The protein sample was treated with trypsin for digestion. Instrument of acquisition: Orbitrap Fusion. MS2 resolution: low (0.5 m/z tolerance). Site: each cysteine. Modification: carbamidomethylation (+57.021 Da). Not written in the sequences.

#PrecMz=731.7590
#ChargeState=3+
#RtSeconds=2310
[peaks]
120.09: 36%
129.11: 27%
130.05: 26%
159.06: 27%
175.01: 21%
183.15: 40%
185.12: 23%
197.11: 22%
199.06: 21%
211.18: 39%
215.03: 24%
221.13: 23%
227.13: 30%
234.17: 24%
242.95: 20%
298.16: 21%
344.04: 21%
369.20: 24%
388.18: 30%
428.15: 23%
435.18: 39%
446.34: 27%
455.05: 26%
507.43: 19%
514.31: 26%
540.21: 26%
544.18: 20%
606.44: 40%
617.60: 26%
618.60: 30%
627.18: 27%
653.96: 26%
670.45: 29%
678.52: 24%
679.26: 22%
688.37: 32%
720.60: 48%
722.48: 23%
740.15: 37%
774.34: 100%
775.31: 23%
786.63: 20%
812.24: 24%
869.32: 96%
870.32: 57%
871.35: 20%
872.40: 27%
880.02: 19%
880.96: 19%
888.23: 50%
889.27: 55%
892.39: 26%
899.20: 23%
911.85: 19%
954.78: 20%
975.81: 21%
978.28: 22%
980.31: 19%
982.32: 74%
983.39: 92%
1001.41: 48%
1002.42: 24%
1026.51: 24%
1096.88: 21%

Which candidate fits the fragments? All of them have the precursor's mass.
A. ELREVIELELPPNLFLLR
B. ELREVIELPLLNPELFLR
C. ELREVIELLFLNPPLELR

Answer: B
Ion types: b and y; matched: 12 for A, 15 for B and 11 for C.

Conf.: 99%
Peak assignments: 175.01 (y1); 435.18 (y3); 774.34 (y6); 888.23 (y7); 1001.41 (y8); 606.44 (y10++); 975.81 (y16++); 242.95 (b2); 627.18 (b5); 740.15 (b6); 869.32 (b7); 982.32 (b8); 540.21 (b9++); 880.02 (b15++); 983.39 (y8-H2O); 215.03 (a2); 120.09 (imm. F); 775.31 (y6 iso1); 870.32 (b7 iso1); 1002.42 (y8 iso1)